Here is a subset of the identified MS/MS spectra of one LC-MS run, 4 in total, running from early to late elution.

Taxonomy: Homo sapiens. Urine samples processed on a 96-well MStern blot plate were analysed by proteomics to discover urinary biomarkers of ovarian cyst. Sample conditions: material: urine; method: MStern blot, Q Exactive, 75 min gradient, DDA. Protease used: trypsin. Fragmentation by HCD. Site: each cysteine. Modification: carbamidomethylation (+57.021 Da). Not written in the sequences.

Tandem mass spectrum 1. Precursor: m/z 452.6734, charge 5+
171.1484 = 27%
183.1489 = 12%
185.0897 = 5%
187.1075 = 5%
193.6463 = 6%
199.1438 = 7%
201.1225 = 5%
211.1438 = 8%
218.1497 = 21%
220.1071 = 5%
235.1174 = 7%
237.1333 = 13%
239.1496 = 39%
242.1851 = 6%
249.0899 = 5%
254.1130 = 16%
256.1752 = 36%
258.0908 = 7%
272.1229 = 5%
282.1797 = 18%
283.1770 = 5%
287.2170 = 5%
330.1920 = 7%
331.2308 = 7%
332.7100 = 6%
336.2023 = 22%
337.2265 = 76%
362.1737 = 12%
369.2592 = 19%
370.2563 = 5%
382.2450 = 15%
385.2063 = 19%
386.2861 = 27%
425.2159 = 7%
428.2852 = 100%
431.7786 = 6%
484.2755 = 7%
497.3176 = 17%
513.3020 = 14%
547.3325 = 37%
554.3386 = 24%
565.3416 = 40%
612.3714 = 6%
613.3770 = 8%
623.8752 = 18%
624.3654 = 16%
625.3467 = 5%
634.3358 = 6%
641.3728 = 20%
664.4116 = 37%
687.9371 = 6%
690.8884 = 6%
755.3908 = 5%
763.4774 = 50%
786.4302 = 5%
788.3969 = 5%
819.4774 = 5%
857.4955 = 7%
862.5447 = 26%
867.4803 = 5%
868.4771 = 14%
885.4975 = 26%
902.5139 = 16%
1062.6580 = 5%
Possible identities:
  VRLQGSMLKPSSLVVVHPLAK	confident
Modified residues: none | Chemical formula: C102H179N29O26S | Precursor mass error: +0.4 ppm | Bonds covered: 15 of 20
Explained peaks: VV-CO internal = 171.1484 | PL-CO internal = 183.1489 | PS internal = 185.0897 | VV internal = 199.1438 | y(2)-NH3 = 201.1225 | PL internal = 211.1438 | y(2) = 218.1497 | HP internal = 235.1174 | VH internal = 237.1333 | b(2)-NH3 = 239.1496 | LK internal = 242.1851 | PSS-H2O internal = 254.1130 | b(2) = 256.1752 | PSS internal = 272.1229 | PLA internal = 282.1797 | y(5)(2+) = 283.1770 | y(3) = 331.2308 | y(6)(2+) = 332.7100 | VVH internal = 336.2023 | b(3) = 369.2592 | y(7)(2+) = 382.2450 | PSSL internal = 385.2063 | y(4) = 428.2852 | y(8)(2+) = 431.7786 | PSSLV internal = 484.2755 | b(4) = 497.3176 | b(5) = 554.3386 | y(5) = 565.3416 | a(6) = 613.3770 | y(12)(2+) = 623.8752 | b(12)-NH3(2+) = 634.3358 | b(6) = 641.3728 | y(6) = 664.4116 | y(13)(2+) = 687.9371 | b(13)-NH3(2+) = 690.8884 | b(7)-NH3 = 755.3908 | y(7) = 763.4774 | a(8) = 857.4955 | y(8) = 862.5447 | b(8)-H2O = 867.4803 | b(8)-NH3 = 868.4771 | b(8) = 885.4975 | y(10) = 1062.6580

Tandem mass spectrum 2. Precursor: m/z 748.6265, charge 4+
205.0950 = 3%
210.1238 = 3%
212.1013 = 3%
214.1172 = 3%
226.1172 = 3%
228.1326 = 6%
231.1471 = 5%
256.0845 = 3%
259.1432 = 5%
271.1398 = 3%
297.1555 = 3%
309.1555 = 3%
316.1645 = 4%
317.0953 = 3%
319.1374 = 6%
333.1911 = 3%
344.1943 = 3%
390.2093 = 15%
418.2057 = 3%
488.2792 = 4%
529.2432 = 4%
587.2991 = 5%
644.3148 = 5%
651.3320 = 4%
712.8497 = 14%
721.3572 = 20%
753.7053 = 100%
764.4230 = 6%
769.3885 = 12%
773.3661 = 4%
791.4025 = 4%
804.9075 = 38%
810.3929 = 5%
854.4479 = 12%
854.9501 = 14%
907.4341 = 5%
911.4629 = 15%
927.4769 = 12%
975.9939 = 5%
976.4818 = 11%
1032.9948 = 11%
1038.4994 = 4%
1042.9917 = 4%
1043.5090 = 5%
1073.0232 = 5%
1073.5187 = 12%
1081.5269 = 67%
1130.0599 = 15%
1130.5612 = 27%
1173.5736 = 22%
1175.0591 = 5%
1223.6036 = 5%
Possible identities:
  GFGGVQVSPPNENVAIHNPFRPWWER as its M+1 isotope	probable
Modified residues: none | Chemical formula: C138H196N40O36 | Bonds covered: 15 of 25
Explained peaks: b(2) = 205.0950 | PN internal = 212.1013 | NV internal = 214.1172 | VQ internal = 228.1326 | PPN internal = 309.1555 | b(4) = 319.1374 | a(5) = 390.2093 | b(5) = 418.2057 | b(6)-NH3 = 529.2432 | y(8)(2+) = 587.2991 | y(9)(2+) = 644.3148 | y(10)(2+) = 712.8497 | y(17)(3+) = 721.3572 | y(18)(3+) = 753.7053 | y(11)(2+) = 769.3885 | y(5) = 773.3661 | y(12)(2+) = 804.9075 | y(13)(2+) = 854.4479 | y(13)(2+) M+1 = 854.9501 | y(14)(2+) = 911.4629 | y(15)(2+) = 975.9939 | y(16)(2+) = 1032.9948 | y(17)-NH3(2+) = 1073.0232 | y(17)-NH3(2+) M+1 = 1073.5187 | y(17)(2+) = 1081.5269 | y(18)(2+) = 1130.0599 | y(18)(2+) M+1 = 1130.5612 | y(8) = 1173.5736

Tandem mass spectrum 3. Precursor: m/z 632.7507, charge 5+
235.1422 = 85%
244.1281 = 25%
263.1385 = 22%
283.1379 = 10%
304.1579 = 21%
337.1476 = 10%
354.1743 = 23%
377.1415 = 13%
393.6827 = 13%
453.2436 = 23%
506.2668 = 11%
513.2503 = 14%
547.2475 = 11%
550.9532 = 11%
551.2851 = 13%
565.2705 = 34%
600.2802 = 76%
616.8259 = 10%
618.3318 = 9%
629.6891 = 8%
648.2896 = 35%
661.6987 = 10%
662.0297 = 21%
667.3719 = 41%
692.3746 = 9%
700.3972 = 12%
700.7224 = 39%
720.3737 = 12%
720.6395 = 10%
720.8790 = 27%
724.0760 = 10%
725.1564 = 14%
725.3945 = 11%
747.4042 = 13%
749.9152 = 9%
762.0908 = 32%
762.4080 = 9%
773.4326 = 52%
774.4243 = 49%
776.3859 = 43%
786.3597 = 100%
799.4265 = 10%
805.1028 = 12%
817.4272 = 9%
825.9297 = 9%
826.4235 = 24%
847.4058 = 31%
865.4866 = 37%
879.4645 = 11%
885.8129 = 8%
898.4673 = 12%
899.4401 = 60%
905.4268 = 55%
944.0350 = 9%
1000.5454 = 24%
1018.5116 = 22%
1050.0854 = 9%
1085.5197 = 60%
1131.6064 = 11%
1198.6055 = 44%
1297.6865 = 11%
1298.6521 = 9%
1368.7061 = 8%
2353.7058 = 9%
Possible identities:
  YVNKEIQNAVNGVKQIKTLIEKTNEER as its M+1 isotope	probable
Modified residues: none | Chemical formula: C137H232N40O45 | Bonds covered: 15 of 26
Explained peaks: a(2) = 235.1422 | b(2) = 263.1385 | y(2) = 304.1579 | y(4) = 547.2475 | y(10)(2+) = 616.8259 | y(5) = 648.2896 | y(17)(3+) = 667.3719 | y(18)(3+) = 700.3972 | y(19)(3+) = 724.0760 | b(6) = 747.4042 | y(20)(3+) = 762.0908 | y(6) = 776.3859 | y(14)(2+) = 865.4866 | y(7) = 905.4268 | y(17)(2+) = 1000.5454 | y(8) = 1018.5116 | y(18)(2+) = 1050.0854 | y(9) = 1131.6064

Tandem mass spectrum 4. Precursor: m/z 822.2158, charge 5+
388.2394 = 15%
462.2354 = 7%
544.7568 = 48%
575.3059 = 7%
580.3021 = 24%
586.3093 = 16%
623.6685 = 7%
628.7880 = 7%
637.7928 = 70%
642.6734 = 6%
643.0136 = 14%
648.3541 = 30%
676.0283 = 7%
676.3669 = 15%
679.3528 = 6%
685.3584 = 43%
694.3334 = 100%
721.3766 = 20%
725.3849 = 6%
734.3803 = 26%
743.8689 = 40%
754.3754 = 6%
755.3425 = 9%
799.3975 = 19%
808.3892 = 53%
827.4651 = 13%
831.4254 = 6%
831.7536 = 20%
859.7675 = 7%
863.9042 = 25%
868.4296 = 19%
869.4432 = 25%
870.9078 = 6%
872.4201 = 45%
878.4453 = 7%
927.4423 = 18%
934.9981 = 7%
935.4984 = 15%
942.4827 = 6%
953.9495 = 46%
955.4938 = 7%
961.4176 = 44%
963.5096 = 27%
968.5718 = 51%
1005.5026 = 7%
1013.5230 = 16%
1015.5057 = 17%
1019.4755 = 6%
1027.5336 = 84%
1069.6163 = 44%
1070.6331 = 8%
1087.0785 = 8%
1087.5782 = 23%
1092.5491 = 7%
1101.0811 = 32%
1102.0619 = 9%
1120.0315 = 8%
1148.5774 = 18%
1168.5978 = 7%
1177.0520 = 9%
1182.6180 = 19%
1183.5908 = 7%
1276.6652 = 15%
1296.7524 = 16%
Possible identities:
  LLLRDTDRFSSHVGGTLGQFYQEVLWGSPAASDDGRR	probable
Modified residues: none | Chemical formula: C180H276N54O57 | Precursor mass error: +1.6 ppm | Bonds covered: 14 of 36
Explained peaks: y(3) = 388.2394 | y(11)(2+) = 544.7568 | b(17)(3+) = 623.6685 | y(12)-H2O(2+) = 628.7880 | y(12)(2+) = 637.7928 | b(18)(3+) = 642.6734 | b(18)(3+) M+1 = 643.0136 | b(19)(3+) = 685.3584 | y(13)(2+) = 694.3334 | b(12)(2+) = 721.3766 | b(20)(3+) = 734.3803 | y(14)(2+) = 743.8689 | y(15)-H2O(2+) = 799.3975 | y(15)(2+) = 808.3892 | b(7) = 827.4651 | b(22)(3+) = 831.4254 | y(16)-NH3(2+) = 863.9042 | b(16)-H2O(2+) = 869.4432 | y(16)(2+) = 872.4201 | b(16)(2+) = 878.4453 | b(17)(2+) = 934.9981 | y(17)(2+) = 953.9495 | b(18)(2+) = 963.5096 | b(19)(2+) = 1027.5336 | b(20)-NH3(2+) = 1092.5491 | b(20)(2+) = 1101.0811 | y(20)(2+) = 1120.0315 | b(21)(2+) = 1182.6180